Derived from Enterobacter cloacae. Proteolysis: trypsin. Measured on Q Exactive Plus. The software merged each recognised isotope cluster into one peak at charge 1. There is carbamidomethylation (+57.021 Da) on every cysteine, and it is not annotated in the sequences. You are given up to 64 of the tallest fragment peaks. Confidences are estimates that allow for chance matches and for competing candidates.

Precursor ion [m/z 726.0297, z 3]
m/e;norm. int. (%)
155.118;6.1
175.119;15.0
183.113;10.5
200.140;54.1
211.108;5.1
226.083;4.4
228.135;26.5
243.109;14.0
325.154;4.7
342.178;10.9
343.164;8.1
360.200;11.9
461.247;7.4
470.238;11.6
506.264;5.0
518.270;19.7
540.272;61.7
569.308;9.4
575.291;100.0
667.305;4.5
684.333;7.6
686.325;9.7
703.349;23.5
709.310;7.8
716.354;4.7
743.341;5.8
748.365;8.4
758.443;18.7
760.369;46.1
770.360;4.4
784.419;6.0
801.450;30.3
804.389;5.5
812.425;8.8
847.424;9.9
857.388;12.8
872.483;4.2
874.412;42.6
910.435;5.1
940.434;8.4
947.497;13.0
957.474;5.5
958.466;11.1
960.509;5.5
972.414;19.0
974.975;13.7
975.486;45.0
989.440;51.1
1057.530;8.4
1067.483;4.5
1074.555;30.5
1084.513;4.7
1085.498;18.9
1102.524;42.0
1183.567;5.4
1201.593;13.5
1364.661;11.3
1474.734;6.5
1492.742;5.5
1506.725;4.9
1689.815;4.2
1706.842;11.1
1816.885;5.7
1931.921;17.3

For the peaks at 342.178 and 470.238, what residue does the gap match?
Difference 128.060, in line with glutamine (Q) (residue mass 128.059).

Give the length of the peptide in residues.
Peptide length = 20 residues.

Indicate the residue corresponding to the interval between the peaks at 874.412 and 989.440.
With a residue mass of 115.027, aspartate (D) matches the gap of 115.028.

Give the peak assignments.
575.291 [y6] | 200.140 [a2] | 989.440 [y10] | 760.369 [y8] | 975.486 [b8] | 874.412 [y9] | 1102.524 [y11] | 1074.555 [b9] | 228.135 [b2] | 703.349 [y7] | 518.270 [y5] | 972.414 [y10-17] | 1085.498 [y11-17] | 1931.921 [y18-17] | 175.119 [y1] | 243.109 [int(NQ)] | 974.975 [y18^2] | 1201.593 [y12] | 947.497 [a8] | 857.388 [y9-17] | 360.200 [y3] | 470.238 [b4] | 1364.661 [y13] | 1706.842 [y16] | 958.466 [b8-17] | 342.178 [b3] | 686.325 [y7-17] | 569.308 [b5] | 812.425 [b7] | 1057.530 [b9-17] | 343.164 [int(QVD)] | 684.333 [b6] | 461.247 [y4] | 1474.734 [y14-18] | 743.341 [y8-17] | 1816.885 [b17] | 1492.742 [y14] | 804.389 [y15^2] | 957.474 [b8-18] | 211.108 [b2-17] | 506.264 [int(VDKY)] | 325.154 [b3-17] | 1084.513 [y11-18] | 667.305 [b6-17] | 1689.815 [y16-17]

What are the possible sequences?
NLNQVDKYVLDNGQGGTGQR
Estimated probability: 0.99